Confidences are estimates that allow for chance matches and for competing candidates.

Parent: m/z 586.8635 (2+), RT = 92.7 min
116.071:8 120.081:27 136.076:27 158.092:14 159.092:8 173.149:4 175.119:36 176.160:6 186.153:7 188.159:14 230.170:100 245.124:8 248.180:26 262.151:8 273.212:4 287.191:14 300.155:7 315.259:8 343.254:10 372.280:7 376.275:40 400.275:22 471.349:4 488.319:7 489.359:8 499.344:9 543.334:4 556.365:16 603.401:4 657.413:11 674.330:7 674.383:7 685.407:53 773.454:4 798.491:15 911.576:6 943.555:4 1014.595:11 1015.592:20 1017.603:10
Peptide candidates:
#1 (tmt)-GLVGEIISR: 0.99
PTMs: a TMT 6/10/11-plex tag on the N-terminus
Molecular formula: C49[13C]4H94N13[15N]O15
Calculated mass: 1171.7128 Da
Error: -0.3 ppm
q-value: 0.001
Order not fixed by the main ion series: none
Fragment assignments:
116.071 8 ?
120.081 27 ?
136.076 27 ?
158.092 14 y1-NH3
159.092 8 ?
173.149 4 ?
175.119 36 y1
176.160 6 ?
186.153 7 ?
188.159 14 ?
230.170 100 cleaved tag
245.124 8 y2-NH3
248.180 26 ?
262.151 8 y2
273.212 4 ?
287.191 14 b1
300.155 7 int GEI
315.259 8 ?
343.254 10 ?
372.280 7 a2
376.275 40 ?
400.275 22 b2
471.349 4 a3
488.319 7 y4
489.359 8 ?
499.344 9 b3
543.334 4 ?
556.365 16 b4
603.401 4 ?
657.413 11 a5
674.330 7 ?
674.383 7 y6
685.407 53 b5
773.454 4 y7
798.491 15 b6
911.576 6 b7
943.555 4 ?
1014.595 11 ?
1015.592 20 ?
1017.603 10 ?

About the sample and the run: Digestion was done with trypsin. Precursors were fragmented using HCD; instrument: Q Exactive.